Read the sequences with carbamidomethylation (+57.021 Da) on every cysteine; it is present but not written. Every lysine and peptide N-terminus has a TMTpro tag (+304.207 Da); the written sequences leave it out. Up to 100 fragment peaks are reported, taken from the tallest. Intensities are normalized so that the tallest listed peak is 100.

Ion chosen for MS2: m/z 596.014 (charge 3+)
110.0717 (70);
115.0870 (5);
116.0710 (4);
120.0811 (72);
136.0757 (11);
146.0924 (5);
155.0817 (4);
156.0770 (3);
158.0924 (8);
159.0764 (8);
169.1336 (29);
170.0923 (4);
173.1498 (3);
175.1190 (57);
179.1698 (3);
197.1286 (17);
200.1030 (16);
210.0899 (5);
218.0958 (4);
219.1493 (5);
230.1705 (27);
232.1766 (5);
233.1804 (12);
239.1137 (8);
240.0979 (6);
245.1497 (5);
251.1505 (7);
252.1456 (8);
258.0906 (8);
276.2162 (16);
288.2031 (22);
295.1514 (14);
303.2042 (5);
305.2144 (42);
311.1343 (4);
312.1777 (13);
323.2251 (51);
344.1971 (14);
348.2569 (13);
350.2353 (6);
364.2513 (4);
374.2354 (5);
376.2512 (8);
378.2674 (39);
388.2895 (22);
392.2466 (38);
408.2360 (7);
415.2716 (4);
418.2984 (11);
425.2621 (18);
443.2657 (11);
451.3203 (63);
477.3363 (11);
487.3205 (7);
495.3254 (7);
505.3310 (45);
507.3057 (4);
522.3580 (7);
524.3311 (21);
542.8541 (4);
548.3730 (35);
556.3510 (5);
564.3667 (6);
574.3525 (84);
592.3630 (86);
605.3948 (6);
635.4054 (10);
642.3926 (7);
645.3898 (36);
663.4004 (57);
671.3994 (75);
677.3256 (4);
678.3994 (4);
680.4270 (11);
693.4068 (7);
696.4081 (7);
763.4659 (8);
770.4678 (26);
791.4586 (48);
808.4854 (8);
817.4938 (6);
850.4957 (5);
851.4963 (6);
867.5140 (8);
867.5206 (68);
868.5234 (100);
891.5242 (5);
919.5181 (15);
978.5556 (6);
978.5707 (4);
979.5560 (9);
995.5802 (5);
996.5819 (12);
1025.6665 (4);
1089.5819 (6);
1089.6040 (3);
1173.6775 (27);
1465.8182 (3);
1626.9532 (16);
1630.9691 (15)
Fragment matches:
ion	m/z
y1	175.1190
y2	312.1777
y3	425.2621
y4	524.3311
y5	671.3994
y6	770.4678
y7	867.5206
y8	995.5802
b1	392.2466
b2	505.3310
b3	592.3630
b4	663.4004
b5	791.4586
b6	919.5181
y1-NH3	158.0924
y2-NH3	295.1514
y3-NH3	408.2360
y4-NH3	507.3057
y7-NH3	850.4957
y8-NH3	978.5556
b2-H2O	487.3205
b3-H2O	574.3525
b4-H2O	645.3898
a1	364.2513
a2	477.3363
a3	564.3667
a4	635.4054
a5	763.4659
a6	891.5242
int SA	159.0764
int PV-CO	169.1336
int PV	197.1286
int AQ	200.1030
int LH	251.1505
int PVF	344.1971
int PVFV	443.2657
int PVFVL	556.3510
int PVFVLH	693.4068
immonium H	110.0717
immonium F	120.0811
tag ion	305.2144
Top hit: SISAQQPVFVLHR, almost certain
Calculated monoisotopic mass: 1785.0222 Da; Backbone bonds with an ion: 12 of 12; Source protein: Alanyl-tRNA editing protein Aarsd1 isoform X1 (AARSD1, A0A9F2PME3); Position in protein: 305-317; Taxon: Python bivittatus; Order taken from the database: none

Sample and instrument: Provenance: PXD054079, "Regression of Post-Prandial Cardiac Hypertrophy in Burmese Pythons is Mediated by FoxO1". Sample: Python bivittatus. The proteins had been digested by trypsin. Source instrument: Q Exactive HF-X. Processing: isotope clusters collapsed and converted to charge 1; other peaks left as measured.